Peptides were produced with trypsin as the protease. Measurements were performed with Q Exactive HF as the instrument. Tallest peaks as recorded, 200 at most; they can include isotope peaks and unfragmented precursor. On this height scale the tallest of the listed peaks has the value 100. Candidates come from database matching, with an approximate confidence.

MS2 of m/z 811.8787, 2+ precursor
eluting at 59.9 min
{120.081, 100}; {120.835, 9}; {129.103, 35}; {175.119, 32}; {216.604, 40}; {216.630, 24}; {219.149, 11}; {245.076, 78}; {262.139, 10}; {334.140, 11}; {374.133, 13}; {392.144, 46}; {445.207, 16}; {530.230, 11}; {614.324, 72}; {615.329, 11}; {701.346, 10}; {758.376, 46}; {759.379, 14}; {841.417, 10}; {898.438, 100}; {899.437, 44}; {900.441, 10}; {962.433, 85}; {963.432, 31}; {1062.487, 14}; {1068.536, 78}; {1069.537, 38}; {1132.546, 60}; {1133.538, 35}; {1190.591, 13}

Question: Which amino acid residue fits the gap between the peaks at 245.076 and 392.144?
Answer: The interval measures 147.068 and matches phenylalanine (F), residue mass 147.068.

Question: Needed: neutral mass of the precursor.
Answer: Using (m/z − 1.00728) × 2, the mass is 1621.743 Da.

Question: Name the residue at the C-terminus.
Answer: Arginine (R).

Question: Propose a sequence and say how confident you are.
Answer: EDFVGIGM(+15.99)GSPGAVDR
How sure: almost certain, 99%

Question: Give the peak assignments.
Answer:
ion	m/z
immonium F	120.081
y10-CH4SO	898.438
y10	962.433
y12-CH4SO	1068.536
b2	245.076
y6	614.324
y12	1132.546
b3	392.144
y8	758.376
y10-CH4SO isotope	899.437
y12-CH4SO isotope	1069.537
y1	175.119
y10 isotope	963.432
y8 isotope	759.379
b3-H2O	374.133
y6 isotope	615.329
y10-CH4SO 2nd isotope	900.441
y9-CH4SO	841.417